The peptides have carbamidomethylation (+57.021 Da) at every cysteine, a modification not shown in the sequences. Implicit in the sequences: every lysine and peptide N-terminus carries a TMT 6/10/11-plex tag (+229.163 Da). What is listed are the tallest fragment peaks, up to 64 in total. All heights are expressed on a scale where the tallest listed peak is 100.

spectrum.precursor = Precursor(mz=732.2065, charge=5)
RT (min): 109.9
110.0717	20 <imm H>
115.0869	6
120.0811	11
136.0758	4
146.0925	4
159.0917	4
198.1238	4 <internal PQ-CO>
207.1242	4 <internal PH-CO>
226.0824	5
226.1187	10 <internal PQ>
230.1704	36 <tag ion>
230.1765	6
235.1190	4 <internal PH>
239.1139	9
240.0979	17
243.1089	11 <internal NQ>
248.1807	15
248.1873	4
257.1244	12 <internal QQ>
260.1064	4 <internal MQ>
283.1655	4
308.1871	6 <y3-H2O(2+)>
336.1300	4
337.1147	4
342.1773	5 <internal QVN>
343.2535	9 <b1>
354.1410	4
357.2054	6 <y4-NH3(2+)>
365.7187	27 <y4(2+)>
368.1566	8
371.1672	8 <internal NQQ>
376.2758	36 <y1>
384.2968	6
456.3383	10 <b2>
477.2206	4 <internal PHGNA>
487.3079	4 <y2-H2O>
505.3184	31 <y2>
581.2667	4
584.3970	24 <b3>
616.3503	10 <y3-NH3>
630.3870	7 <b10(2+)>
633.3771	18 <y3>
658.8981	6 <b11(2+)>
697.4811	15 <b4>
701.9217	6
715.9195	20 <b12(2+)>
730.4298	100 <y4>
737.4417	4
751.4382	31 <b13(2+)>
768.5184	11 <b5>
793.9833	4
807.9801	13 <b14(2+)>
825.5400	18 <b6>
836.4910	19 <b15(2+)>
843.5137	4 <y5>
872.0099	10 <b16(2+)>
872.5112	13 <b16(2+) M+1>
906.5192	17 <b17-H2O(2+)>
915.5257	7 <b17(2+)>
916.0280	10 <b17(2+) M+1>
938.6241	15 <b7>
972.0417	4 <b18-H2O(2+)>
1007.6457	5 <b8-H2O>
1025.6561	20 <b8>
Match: LLQIAGISPHGNALGASMQQQVNQQIPQEK, probability 99%
Modifications: only the fixed ones
Calculated mass: 3655.9874 Da
Error: +2.4 ppm
Matched intensity: 83%
Cleavages seen: 21 of 29
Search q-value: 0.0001
Protein: ATP-dependent clpX-like chaperone, mitochondrial (CLPX, O76031)
Protein positions: 240-269

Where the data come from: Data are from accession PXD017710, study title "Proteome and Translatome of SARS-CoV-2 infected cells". In terms of species, the sample is from Homo sapiens. Conditions of this sample: run type: fraction series; material: cells; fraction: 8. Proteins were proteolysed with trypsin. These are HCD spectra acquired on Q Exactive HF.